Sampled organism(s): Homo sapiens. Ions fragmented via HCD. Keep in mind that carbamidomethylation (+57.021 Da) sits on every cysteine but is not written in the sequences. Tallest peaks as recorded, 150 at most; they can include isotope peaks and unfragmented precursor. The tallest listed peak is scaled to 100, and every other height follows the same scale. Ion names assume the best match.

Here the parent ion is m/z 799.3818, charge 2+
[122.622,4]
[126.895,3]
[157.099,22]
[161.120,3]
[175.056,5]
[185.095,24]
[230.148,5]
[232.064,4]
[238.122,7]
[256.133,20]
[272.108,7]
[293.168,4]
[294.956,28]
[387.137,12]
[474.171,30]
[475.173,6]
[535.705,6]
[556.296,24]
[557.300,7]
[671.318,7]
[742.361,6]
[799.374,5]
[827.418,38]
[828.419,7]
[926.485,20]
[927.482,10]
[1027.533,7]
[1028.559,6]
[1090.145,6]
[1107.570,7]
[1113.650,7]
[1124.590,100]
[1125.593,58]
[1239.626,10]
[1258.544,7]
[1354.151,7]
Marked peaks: 556.296: y4, 671.318: y5, 827.418: y7, 926.485: y8, 1027.533: y9, 1124.590: y10, 1239.626: y11, 1107.570: y10-17, 157.099: internal-VG, 557.300: y4 13C, 828.419: y7 13C, 927.482: y8 13C, 1125.593: y10 13C
Rank 1: [+43.0058]-Q[+0.9840]VSDPTVGVDFFSR [0.85]
Modified residues: carbamylation on the N-terminus and deamidation on Q1
Elemental formula: C70H104N18O25
Mass error: +4.4 ppm
Bond coverage: 7 of 13
From protein: Ras-related protein Rab-39B (RAB39B, Q96DA2)
Species: Homo sapiens
Order not fixed by the main ion series: Q1-S3, G8-V9, F11-R14